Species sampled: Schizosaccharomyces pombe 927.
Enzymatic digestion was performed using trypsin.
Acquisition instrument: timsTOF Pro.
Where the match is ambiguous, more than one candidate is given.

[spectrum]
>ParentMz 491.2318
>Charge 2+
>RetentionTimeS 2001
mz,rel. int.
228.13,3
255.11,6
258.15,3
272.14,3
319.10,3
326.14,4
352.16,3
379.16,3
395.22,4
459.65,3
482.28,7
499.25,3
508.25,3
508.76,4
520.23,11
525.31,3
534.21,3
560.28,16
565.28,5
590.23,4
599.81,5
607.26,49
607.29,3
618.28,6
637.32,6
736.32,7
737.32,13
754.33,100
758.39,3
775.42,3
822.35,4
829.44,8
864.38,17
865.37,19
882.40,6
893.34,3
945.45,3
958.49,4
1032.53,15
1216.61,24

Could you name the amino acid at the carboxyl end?
Arginine [R].

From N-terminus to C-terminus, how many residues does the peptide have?
Its length is 8 residues.

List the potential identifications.
VQFSC(cam)ANR
Estimated probability: 0.99

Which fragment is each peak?
y4+ 520.23; y5+ +S 607.26; y6+ +F 754.33; y7+ +Q 882.40; b2+ +VQ 228.13; y2-NH3+ 272.14; y5-NH3+ 590.23; y6-H2O+ 736.32; y6-NH3+ 737.32; y7-H2O+ 864.38; y7-NH3+ 865.37; int(SC(cam)A) 319.10

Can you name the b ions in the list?
b2.

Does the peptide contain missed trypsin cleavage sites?
No site was missed.